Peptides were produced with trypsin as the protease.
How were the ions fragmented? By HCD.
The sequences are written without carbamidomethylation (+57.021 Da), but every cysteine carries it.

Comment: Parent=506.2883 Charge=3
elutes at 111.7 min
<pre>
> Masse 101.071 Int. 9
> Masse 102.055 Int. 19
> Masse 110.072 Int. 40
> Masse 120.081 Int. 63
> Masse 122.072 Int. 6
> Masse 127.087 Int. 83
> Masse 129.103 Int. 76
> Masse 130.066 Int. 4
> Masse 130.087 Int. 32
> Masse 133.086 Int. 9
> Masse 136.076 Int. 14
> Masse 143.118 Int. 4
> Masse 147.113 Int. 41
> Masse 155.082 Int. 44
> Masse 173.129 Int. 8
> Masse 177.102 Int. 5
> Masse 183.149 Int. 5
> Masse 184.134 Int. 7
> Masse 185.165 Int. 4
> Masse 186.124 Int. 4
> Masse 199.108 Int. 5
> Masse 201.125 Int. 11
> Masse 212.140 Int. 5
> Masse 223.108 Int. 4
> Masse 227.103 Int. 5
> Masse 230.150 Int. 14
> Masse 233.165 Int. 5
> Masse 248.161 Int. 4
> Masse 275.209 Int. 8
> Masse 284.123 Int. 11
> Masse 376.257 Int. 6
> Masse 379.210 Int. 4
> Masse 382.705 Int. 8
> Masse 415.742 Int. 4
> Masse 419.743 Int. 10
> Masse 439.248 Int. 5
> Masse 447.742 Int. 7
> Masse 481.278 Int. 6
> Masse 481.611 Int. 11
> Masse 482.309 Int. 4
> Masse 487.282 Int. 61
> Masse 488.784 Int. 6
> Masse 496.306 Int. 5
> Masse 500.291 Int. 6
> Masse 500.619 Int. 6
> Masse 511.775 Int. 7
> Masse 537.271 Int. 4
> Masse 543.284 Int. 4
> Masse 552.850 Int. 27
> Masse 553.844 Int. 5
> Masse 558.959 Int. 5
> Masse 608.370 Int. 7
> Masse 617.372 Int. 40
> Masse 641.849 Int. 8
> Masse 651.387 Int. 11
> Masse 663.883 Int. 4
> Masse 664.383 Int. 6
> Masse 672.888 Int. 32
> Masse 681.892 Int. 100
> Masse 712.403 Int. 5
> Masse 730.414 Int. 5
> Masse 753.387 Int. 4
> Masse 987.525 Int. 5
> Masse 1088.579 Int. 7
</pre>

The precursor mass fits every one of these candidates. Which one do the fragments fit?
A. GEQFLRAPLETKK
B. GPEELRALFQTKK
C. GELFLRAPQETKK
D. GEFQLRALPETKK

Answer: B
Count of matched b and y ions: 4 for A, 12 for B, 4 for C and 4 for D.

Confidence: 0.99
Annotation:
  101.071 imm. Q
  102.055 imm. E
  120.081 imm. F
  127.087 a2
  129.103 y1-H2O
  130.087 y1-NH3
  147.113 y1
  155.082 b2
  199.108 internal PE-CO
  212.140 internal TK-H2O
  227.103 internal PE
  230.150 internal TK
  275.209 y2
  284.123 b3
  376.257 y3
  487.282 y4-NH3
  496.306 y8^2
  500.291 parent-H2O^3
  500.619 parent-NH3^3
  552.850 y9^2
  608.370 y10-H2O^2
  617.372 y10^2
  651.387 y5
  672.888 y11-H2O^2
  681.892 y11^2
  730.414 y12^2
  753.387 b7